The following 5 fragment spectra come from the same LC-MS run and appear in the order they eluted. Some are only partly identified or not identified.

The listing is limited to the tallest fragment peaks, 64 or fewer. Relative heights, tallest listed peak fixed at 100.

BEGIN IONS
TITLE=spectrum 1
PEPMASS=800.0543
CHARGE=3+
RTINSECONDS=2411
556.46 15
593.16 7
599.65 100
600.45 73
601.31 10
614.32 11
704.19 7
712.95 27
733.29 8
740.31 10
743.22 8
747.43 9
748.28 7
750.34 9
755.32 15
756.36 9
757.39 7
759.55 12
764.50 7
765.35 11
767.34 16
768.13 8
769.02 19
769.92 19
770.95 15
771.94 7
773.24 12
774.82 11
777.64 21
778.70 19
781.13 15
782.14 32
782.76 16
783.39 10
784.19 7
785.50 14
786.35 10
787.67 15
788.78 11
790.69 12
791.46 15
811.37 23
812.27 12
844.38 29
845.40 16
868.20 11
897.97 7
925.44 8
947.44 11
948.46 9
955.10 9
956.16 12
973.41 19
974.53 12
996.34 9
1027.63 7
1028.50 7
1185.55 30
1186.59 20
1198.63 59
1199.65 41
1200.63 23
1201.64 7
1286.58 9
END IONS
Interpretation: RAAATQ[Deamidated]PDGKDTPDEPWAFPAR
How sure: 55%
Other candidates: RAAATQPDGKDTPDEPWAFPAR via the M+1 peak (25%)
Neutral mass: 2397.141 Da
Interpreted peaks (first sequence):
  1185.55 y10
  844.38 y7
  1186.59 y10 M+1
  973.41 y8
  845.40 y7 M+1
  974.53 y8 M+1
  765.35 y13++
  955.10 b18++
  1286.58 y11
  747.43 y6
  1028.50 b19++
  593.16 y10++

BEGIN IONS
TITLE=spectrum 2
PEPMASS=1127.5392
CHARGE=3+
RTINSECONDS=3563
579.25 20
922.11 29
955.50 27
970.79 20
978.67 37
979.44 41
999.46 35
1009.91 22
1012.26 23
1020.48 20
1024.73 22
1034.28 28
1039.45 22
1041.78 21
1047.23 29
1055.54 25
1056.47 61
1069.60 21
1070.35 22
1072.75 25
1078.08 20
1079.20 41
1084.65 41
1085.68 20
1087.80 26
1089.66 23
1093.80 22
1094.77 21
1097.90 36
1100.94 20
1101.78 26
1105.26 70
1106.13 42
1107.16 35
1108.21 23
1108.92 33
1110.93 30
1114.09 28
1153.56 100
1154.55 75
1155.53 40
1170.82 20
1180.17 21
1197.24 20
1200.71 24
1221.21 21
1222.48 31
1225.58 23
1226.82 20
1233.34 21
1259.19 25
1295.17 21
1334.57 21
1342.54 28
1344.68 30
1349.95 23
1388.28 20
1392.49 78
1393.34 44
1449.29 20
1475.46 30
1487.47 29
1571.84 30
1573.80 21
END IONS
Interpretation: SGTHTLPVEQGDMQGHFSMSVPVESDIAPVAR via the M+1 peak
How sure: 30%
Other candidates: none
Neutral mass: 3379.596 Da (M+1 peak)
Interpreted peaks:
  1153.56 y11
  1392.49 y26++
  1154.55 y11 M+1
  1056.47 y10
  1079.20 y30+++ or y20++
  1222.48 b12
  1114.09 b21++
  955.50 b18++
  1055.54 b20-H2O++
  1334.57 y25-H2O++
  579.25 b6-H2O

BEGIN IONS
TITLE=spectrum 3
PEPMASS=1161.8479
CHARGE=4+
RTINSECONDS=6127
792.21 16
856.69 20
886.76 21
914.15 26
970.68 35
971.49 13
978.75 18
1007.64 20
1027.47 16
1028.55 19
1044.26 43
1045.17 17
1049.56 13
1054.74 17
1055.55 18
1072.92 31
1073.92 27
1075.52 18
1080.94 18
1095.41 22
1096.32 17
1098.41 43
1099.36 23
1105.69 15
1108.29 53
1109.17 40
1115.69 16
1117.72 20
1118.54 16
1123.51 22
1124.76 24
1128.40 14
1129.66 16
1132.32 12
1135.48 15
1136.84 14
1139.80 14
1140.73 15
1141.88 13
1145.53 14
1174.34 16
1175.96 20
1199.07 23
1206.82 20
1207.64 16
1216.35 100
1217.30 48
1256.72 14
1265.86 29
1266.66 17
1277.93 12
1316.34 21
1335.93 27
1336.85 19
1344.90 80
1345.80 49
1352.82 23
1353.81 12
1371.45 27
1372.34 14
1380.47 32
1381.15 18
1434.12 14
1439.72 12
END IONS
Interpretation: TNIPFLQNVLNNQQFLAGTVDTQFIDENPELFQLRPAQNR via the M+1 peak
How sure: 75%
Other candidates: none
Neutral mass: 4643.362 Da (M+1 peak)
Interpreted peaks:
  1216.35 y20++
  1344.90 y23++
  1108.29 y18++
  1098.41 b20-H2O++
  970.68 y16++
  1380.47 y24++
  1265.86 y21++
  1352.82 b24++
  1316.34 y22++
  1027.47 b9
  1129.66 y9
  1140.73 b10
  1141.88 b10 M+1

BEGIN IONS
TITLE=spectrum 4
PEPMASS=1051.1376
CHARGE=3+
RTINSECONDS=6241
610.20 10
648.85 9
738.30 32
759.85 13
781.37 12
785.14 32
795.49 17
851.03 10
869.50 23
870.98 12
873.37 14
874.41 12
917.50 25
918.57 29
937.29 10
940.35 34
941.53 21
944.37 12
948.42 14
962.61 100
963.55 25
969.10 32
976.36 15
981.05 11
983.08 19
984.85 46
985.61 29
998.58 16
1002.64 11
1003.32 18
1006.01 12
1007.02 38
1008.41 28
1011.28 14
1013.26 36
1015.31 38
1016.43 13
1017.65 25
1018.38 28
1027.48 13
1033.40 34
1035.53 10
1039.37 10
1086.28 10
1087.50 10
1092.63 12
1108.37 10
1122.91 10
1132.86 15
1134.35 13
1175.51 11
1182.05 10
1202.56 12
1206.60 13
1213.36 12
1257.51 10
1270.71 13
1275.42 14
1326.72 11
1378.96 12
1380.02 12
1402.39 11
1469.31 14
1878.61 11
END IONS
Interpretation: NN[Deamidated]PEYSSFFGVMGASSAMVFSAMGAAYGTAK
How sure: 20%
Other candidates: N[Deamidated]NPEYSSFFGVMGASSAMVFSAMGAAYGTAK (20%); NNPEYSSFFGVMGASSAMVFSAMGAAYGTAK via the M+1 peak (10%)
Neutral mass: 3150.391 Da
Interpreted peaks (first sequence):
  1033.40 y22++
  940.35 y10 or b8
  738.30 y8
  869.50 y9
  795.49 b15++
  1027.48 y11
  1878.61 b18
  610.20 y6

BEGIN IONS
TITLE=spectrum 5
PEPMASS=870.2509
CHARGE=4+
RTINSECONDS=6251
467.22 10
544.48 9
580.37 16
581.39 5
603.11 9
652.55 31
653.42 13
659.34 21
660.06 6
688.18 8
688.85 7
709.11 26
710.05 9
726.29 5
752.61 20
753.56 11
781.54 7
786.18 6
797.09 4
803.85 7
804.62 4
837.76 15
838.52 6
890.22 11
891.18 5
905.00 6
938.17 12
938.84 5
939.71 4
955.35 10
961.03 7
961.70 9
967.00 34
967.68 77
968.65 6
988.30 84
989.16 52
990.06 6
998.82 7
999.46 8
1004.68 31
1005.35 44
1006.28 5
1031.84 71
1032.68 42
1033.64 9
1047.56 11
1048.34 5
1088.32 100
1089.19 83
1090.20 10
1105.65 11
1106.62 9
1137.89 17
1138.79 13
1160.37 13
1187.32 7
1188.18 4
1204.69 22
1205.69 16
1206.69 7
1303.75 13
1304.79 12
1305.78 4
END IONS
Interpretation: [Myristoyl]-GAQLSTLSHVVLSPVWFIYSLFMKLFQR
How sure: 30%
Other candidates: none
Neutral mass: 3476.974 Da
Interpreted peaks:
  1088.32 y17++
  988.30 y15++
  1031.84 y16++
  967.00 y24+++
  1004.68 y25+++
  652.55 b11++
  709.11 b12++
  1204.69 b10
  659.34 y15+++
  752.61 b13++
  1137.89 y18++
  1205.69 b10 M+1
  580.37 b4
  837.76 y20+++
  1303.75 b11
  938.17 y23+++
  1304.79 b11 M+1
  1105.65 b9
  890.22 y13++
  1047.56 y26+++
  467.22 b3
  603.11 b10++
  1106.62 b9 M+1
  688.18 y16+++
  1187.32 y19++
  581.39 b4 M+1
  797.09 y12++

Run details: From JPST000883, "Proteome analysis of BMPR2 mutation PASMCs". Organism: Mus musculus. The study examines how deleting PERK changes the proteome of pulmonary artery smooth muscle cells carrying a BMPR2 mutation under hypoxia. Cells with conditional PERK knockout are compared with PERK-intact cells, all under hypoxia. Conditions of this sample: material: pulmonary artery smooth muscle cells; genotype: BMPR2 mutant, PERK conditional knockout; treatment: hypoxia. The enzyme used for digestion was trypsin. Mass spectrometer used: Orbitrap Fusion ETD. Fragments were measured at unit resolution, so match them within 0.5 m/z.